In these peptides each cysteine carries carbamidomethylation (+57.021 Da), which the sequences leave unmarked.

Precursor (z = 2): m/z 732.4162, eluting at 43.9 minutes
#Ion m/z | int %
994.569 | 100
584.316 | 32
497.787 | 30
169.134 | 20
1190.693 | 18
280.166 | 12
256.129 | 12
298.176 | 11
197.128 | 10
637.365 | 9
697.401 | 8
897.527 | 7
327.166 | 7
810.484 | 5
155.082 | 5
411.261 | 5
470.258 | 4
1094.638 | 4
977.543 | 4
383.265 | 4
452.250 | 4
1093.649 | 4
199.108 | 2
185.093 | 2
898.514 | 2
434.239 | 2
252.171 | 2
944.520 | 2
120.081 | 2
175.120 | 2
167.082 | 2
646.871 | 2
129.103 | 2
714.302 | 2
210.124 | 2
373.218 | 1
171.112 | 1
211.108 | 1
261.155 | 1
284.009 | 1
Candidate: ATTPVPSLLPNPTR
Conf.: firm, 99%
Chemical formula: C65H110N18O20; Calculated monoisotopic mass: 1462.8144 Da; Cleavages seen: 9 of 13; Protein: Tumor necrosis factor receptor superfamily member 19L (RELT, Q969Z4); Position in protein: 315-328; Protein's organism: Homo sapiens; Order not shown by the fragments: A1-T3, P10-N11, P12-T13
Matched peaks:
| m/z | ion |
|---|---|
| 155.082 | b2-18 |
| 167.082 | internal-PS-18 |
| 169.134 | internal-PV-28 |
| 171.112 | internal-TP-28 |
| 175.120 | y1 |
| 185.093 | internal-PS |
| 197.128 | internal-PV |
| 199.108 | internal-TP |
| 256.129 | b3-18 |
| 280.166 | internal-TPV-18 |
| 298.176 | internal-TPV |
| 373.218 | y3 |
| 411.261 | internal-PSLL |
| 452.250 | b5-18 |
| 470.258 | b5 |
| 497.787 | y9^2+ |
| 584.316 | y5 |
| 637.365 | y12-18^2+ |
| 697.401 | y6 |
| 810.484 | y7 |
| 897.527 | y8 |
| 977.543 | y9-17 |
| 994.569 | y9 |
| 1093.649 | y10 |
| 1190.693 | y11 |

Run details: The sample is from Homo sapiens. The spectra were recorded with HCD fragmentation.